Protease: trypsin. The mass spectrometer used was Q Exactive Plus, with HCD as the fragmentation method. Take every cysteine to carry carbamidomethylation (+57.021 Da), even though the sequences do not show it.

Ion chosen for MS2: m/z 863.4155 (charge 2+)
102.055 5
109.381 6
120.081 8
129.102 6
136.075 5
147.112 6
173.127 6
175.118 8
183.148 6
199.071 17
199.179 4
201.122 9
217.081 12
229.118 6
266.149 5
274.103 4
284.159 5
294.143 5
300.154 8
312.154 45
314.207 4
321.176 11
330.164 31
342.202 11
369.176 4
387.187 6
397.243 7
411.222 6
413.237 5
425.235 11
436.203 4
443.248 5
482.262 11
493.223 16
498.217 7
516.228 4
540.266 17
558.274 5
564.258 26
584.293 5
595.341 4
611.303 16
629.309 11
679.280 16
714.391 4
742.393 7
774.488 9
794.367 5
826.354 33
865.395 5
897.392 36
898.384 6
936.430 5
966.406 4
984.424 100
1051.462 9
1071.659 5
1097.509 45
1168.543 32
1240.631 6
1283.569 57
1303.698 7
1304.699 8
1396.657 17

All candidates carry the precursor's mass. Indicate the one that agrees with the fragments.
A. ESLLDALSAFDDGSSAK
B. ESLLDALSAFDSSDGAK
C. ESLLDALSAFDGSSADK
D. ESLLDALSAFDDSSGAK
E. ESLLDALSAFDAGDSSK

Answer E: ESLLDALSAFDAGDSSK. b and y ions with a match: 16 for A, 16 for B, 16 for C, 16 for D and 19 for E.

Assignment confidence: near certain, 99%
Labelled peaks:
ion	m/z
a1	102.055
imm F	120.081
y1-H2O	129.102
y1	147.112
int(SL-CO)	173.127
b2-H2O	199.071
int(SL)	201.122
b2	217.081
int(LD)	229.118
int(LDA)	300.154
b3-H2O	312.154
int(SLL)	314.207
y3	321.176
b3	330.164
int(LLD)	342.202
int(DALS)	387.187
int(LLDA)	413.237
b4-H2O	425.235
y4	436.203
b4	443.248
y5	493.223
b5-H2O	540.266
b5	558.274
y6	564.258
b6-H2O	611.303
b6	629.309
y7	679.280
b7	742.393
y8	826.354
y9	897.392
y10-H2O	966.406
y10	984.424
y11	1097.509
y12	1168.543
y13	1283.569
y14	1396.657